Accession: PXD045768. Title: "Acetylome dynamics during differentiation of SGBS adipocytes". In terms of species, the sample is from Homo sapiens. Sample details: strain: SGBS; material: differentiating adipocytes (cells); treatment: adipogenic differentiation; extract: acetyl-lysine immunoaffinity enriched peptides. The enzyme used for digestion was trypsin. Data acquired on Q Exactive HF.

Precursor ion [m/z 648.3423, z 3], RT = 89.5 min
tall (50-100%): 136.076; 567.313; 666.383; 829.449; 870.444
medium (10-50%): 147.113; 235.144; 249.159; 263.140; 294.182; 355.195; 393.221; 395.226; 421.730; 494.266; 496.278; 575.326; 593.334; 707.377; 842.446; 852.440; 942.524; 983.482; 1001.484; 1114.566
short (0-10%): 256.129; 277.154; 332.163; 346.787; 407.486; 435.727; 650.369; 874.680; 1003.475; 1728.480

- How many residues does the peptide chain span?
  Its length is 18 residues.

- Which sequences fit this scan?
  GVVHTVGGYMLYVATTFK 0.99

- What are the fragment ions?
  immonium Y at 136.08; b9 at 870.44; y7 at 829.45; y5 at 567.31; y6 at 666.38; b10 at 1001.48; y2 at 294.18; y4 at 496.28; b8 at 707.38; y3 at 395.23; int. YV-CO at 235.14; a9 at 842.45; y8 at 942.52; b5 at 494.27; b4 at 393.22; b6-H2O at 575.33; y1 at 147.11; b9-H2O at 852.44; b10-H2O at 983.48; b11 at 1114.57; b6 at 593.33; int. YV at 263.14; y2-NH3 at 277.15; b7 at 650.37; b9++ at 435.73

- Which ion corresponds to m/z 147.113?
  The peak at m/z 147.113 comes from y1, that is, the last residue (K), charge 1+.

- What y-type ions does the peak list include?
  y1, y2, y3, y4, y5, y6, y7 and y8.

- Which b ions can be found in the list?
  b4, b5, b6, b7, b8, b9, b10 and b11.

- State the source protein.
  Acetyl-coenzyme A synthetase, cytoplasmic (ACSS2, Q9NR19), residues 325 to 342.